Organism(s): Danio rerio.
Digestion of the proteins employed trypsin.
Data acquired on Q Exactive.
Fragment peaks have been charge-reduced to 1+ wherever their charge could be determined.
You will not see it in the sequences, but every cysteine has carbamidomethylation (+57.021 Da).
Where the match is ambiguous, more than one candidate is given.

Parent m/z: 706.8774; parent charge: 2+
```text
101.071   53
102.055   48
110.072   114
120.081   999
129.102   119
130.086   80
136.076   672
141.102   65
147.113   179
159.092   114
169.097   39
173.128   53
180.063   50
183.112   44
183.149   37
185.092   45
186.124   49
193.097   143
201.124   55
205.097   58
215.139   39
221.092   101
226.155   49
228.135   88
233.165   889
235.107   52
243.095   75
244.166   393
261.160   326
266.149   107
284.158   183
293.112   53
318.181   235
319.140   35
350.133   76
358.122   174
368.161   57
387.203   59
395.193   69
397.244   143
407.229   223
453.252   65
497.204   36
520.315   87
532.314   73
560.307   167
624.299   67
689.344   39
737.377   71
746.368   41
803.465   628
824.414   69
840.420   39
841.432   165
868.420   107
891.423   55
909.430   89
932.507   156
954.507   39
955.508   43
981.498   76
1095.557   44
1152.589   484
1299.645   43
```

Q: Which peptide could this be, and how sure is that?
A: LFGYEPSVLYPK
Match probability: 99%

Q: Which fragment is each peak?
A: Imm-F at 120.081; a2 at 233.165; Imm-Y at 136.076; y7 at 803.465; y10 at 1152.589; y2 at 244.166; b2 at 261.160; b3 at 318.181; y3 at 407.229; int PSV at 284.158; y1 at 147.113; int PSVLY at 560.307; y8 at 932.507; int GY-CO at 193.097; int PSVL at 397.244; y1-H2O at 129.102; int PSV-H2O at 266.149; int GY at 221.092; y4 at 520.315; y1-NH3 at 130.086; int GYE at 350.133; int FG at 205.097; int FGY at 368.161; int YE at 293.112; y2-H2O at 226.155; Imm-E at 102.055; int PS at 185.092; int FGYE at 497.204

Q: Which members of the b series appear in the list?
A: b2 and b3.

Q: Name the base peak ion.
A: At m/z 120.081 the ion is Imm-F, which denotes the immonium ion of phenylalanine.

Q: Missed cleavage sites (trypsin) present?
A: None present.